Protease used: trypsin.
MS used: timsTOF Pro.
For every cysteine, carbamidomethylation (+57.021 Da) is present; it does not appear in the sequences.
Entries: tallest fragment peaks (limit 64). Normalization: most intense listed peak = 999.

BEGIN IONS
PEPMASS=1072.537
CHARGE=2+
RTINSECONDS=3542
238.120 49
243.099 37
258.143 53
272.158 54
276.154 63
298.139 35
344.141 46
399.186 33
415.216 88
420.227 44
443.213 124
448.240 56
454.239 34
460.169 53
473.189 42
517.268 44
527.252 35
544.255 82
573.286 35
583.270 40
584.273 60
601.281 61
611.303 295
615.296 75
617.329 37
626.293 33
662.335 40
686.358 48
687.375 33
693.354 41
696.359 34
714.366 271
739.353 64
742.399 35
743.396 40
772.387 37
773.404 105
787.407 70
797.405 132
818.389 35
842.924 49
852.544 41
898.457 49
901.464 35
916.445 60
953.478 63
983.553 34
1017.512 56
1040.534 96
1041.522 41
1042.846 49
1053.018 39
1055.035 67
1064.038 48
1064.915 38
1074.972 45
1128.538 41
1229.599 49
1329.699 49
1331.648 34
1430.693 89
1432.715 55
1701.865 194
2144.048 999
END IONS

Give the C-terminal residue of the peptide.
It is lysine (K).

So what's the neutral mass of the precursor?
2143.059 Da; that is (m/z − 1.00728) times 2.

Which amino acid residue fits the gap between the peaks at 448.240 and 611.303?
Taking the difference yields 163.063, in agreement with tyrosine (Y), residue mass 163.063.

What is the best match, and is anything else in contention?
VDEVTGLTTTSSTLQYTAEK
Estimated confidence: very high

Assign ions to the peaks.
276.15: y2
448.24: y4
611.30: y5
739.35: y6
953.48: y8
1040.53: y9
1430.69: y13
772.39: y14^2+
1701.87: y16
344.14: b3
443.21: b4
544.26: b5
601.28: b6
714.37: b7
916.45: b9
1017.51: b10
258.14: y2-18
842.92: y16-17^2+
583.27: b6-18
696.36: b7-18
797.41: b8-18
898.46: b9-18
415.22: a4
573.29: a6
1064.04: precursor-17^2+
2144.05: precursor
272.16: TGL internal

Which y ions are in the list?
y2, y4, y5, y6, y8, y9, y13, y14 and y16.

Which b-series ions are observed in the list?
b3, b4, b5, b6, b7, b9 and b10.